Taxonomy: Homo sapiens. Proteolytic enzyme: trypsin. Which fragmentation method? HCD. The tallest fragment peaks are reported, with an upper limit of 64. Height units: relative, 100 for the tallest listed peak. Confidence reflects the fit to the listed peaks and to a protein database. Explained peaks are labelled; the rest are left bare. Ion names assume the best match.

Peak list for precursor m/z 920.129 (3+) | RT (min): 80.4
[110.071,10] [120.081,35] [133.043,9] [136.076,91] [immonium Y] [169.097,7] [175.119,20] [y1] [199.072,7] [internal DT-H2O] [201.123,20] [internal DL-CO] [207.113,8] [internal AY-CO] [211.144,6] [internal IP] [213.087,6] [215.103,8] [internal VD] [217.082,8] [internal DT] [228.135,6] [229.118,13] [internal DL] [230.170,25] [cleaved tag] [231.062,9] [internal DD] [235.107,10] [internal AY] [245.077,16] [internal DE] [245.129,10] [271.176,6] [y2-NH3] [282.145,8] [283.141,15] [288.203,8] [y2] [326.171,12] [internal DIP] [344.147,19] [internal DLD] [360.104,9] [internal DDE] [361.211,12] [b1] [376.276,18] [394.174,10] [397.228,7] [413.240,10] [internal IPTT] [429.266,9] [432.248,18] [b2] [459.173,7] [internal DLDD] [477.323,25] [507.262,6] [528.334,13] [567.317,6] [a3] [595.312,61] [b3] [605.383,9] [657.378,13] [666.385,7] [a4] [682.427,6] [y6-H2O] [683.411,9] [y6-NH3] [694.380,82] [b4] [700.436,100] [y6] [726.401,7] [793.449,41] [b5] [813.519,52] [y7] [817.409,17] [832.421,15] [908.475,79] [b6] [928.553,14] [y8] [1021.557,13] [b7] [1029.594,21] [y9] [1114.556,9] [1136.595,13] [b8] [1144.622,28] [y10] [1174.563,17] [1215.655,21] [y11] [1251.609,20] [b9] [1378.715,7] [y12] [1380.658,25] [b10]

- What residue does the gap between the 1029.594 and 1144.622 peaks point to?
  Gap of 115.028 observed, consistent with residue mass 115.027 for aspartate (D).

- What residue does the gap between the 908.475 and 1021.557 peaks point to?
  Peak-to-peak difference 113.082; matches leucine or isoleucine (L/I), residue mass 113.084.

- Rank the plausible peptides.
  [TMT6plex]-MAYVVDLDDEYADTDIPTTLIR (prob. 99%)

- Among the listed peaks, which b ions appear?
  b1, b2, b3, b4, b5, b6, b7, b8, b9 and b10.